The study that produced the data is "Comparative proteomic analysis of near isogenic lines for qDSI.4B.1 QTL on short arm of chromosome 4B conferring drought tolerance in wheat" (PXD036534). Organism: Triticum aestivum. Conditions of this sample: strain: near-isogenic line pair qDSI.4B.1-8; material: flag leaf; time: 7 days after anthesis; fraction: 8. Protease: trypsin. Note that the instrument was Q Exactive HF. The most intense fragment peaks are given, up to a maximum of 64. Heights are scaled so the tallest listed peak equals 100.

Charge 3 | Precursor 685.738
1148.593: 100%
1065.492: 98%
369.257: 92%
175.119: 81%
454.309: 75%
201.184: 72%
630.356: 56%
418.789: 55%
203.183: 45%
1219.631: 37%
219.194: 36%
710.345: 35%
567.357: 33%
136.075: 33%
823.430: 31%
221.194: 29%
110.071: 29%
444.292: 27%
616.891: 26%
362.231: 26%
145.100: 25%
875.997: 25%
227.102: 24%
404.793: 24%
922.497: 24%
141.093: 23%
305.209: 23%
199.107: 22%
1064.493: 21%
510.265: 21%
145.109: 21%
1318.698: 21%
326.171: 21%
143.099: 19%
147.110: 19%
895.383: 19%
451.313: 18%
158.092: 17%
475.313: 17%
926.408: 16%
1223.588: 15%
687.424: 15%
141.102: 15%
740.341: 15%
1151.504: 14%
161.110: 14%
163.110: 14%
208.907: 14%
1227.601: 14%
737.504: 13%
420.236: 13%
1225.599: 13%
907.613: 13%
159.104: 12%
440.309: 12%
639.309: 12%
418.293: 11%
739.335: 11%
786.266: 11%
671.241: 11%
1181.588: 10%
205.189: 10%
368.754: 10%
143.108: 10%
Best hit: (+304.21)-K(+304.21)VAPEVIAEYTAR (near certain)
PTMs: an iTRAQ 8-plex tag on the N-terminus and an iTRAQ 8-plex tag on K1
Backbone bonds with an ion: 9 of 12
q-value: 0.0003
Measured neutral mass: 2054.192 Da
Order taken from the database: P4-E5, Y10-A12
What each peak is: immonium Y = 136.075; y1-NH3 = 158.092; y1 = 175.119; PE-CO internal = 199.107; PE internal = 227.102; PEV internal = 326.171; b1²⁺ = 369.257; b2²⁺ = 418.789; b3²⁺ = 454.309; y4 = 510.265; b5²⁺ = 567.357; b6²⁺ = 616.891; y5 = 639.309; y6 = 710.345; b1 = 737.504; y7 = 823.430; b3 = 907.613; y8 = 922.497; y10 = 1148.593; y11 = 1219.631; y12 = 1318.698